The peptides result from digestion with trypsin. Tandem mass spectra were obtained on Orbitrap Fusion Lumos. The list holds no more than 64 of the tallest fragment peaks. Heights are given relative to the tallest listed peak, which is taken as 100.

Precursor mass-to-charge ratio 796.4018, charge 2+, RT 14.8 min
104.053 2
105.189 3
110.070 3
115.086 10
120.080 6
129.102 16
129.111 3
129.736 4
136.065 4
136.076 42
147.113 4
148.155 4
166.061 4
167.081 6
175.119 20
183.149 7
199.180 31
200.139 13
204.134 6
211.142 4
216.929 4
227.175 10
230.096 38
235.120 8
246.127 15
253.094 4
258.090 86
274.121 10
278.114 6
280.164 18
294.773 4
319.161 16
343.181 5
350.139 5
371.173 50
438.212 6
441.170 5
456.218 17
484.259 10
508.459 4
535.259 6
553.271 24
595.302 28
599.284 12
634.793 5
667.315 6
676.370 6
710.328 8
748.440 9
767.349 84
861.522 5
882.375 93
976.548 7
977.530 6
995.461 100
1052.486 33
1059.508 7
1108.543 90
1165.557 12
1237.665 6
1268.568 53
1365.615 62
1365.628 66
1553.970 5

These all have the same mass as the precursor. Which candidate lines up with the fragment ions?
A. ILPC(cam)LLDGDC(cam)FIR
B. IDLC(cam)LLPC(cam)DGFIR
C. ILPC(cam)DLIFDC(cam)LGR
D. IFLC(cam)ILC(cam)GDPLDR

Answer: A
In terms of matched b and y ions, the counts are 12 for A, 2 for B, 9 for C and 1 for D.

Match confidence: 99%
Assigned peaks:
ion	m/z
immonium F	120.08
y(1)	175.12
internal LP-CO	183.15
a(2)	199.18
internal LP	211.14
b(2)	227.18
internal PC(cam)-CO	230.10
internal C(cam)L-CO	246.13
internal PC(cam)	258.09
internal C(cam)L	274.12
internal LPC(cam)	371.17
b(4)	484.26
y(4)	595.30
internal PC(cam)LLD	599.28
y(10)²⁺	634.79
y(5)	710.33
y(6)	767.35
y(7)	882.38
y(8)	995.46
y(9)	1108.54
y(10)	1268.57
y(11)	1365.63